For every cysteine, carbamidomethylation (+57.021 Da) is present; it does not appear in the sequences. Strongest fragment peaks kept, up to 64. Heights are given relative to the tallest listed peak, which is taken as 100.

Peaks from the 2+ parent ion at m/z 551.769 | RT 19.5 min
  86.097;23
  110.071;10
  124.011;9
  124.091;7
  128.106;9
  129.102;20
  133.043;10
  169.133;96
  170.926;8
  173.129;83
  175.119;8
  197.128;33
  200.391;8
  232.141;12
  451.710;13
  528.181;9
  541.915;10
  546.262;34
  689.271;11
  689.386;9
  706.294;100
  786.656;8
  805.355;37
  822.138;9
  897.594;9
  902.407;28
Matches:
- SIPVCGQEGR (near certain)
Mods: only the fixed ones
Theoretical neutral mass: 1101.5237 Da
Matched intensity: 80%
Bond coverage: 6 of 9
Precursor neutral mass: 1101.523 Da
Specificity: one end was not made by the enzyme
Peak annotations:
y6 706.294
internal PV-CO 169.133
a2 173.129
y7 805.355
y5 546.262
internal PV 197.128
y8 902.407
imm. L/I 86.097
y8++ 451.710
y2 232.141
y6-NH3 689.271
imm. C(cam) 133.043
y1 175.119

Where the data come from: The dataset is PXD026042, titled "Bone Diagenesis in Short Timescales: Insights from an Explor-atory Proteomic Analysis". The analysed material came from Rattus rattus. The proteins had been digested by trypsin. The instrument in this experiment was Q Exactive HF.